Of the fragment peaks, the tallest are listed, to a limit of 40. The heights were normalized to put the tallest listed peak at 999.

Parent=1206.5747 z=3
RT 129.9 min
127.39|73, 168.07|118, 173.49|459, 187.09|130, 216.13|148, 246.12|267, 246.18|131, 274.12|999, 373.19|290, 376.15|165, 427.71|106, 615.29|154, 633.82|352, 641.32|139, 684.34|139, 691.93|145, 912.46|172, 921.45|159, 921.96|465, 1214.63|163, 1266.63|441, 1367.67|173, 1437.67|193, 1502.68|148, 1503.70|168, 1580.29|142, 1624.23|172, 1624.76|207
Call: SWVNQMESQTGEASKLPYDVTPEQALSHEEVK (prob. 0.90)
Formula: C156H241N41O56S | Mass error: +0.9 ppm | Matched intensity: 58% | Cleavages seen: 9 of 31 | Source protein: Ras GTPase-activating-like protein IQGAP1 (Iqgap1, Q9JKF1) | Taxon: Mus musculus
Assigned peaks:
127.39|73 (?), 168.07|118 (?), 173.49|459 (?), 187.09|130 (?), 216.13|148 (SK internal), 246.12|267 (a2), 246.18|131 (y2), 274.12|999 (b2), 373.19|290 (b3), 376.15|165 (PYD internal), 427.71|106 (?), 615.29|154 (b5), 633.82|352 (y11^2), 641.32|139 (y5), 684.34|139 (y12^2), 691.93|145 (?), 912.46|172 (y8), 921.45|159 (y16^2), 921.96|465 (?), 1214.63|163 (?), 1266.63|441 (y11), 1367.67|173 (y12), 1437.67|193 (?), 1502.68|148 (?), 1503.70|168 (?), 1580.29|142 (?), 1624.23|172 (?), 1624.76|207 (?)

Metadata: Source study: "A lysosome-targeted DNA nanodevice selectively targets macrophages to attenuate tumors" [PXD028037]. Material from Mus musculus was analysed. Proteolysis: trypsin. Which instrument and fragmentation? Orbitrap Fusion Lumos and HCD.